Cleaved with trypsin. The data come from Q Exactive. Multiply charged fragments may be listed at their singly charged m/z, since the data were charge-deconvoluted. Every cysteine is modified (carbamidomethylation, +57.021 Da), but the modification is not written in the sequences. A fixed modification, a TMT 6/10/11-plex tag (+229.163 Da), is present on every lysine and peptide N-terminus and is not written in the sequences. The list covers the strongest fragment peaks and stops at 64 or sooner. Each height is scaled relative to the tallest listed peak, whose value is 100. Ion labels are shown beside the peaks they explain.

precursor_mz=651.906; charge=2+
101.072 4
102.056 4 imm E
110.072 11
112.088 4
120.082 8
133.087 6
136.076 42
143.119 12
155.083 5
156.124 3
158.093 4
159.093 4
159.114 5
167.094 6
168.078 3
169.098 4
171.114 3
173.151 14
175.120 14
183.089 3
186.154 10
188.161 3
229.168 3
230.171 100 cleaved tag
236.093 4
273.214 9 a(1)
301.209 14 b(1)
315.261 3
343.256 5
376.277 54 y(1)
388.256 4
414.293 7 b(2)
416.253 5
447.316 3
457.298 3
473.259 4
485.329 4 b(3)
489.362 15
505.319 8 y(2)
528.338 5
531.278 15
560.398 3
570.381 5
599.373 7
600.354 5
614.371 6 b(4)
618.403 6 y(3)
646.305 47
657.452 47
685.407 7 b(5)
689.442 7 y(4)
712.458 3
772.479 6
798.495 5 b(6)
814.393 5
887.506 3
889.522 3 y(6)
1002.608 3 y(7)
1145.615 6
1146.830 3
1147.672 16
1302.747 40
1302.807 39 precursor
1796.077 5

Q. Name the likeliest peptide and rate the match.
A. ALAEAIEK (confident)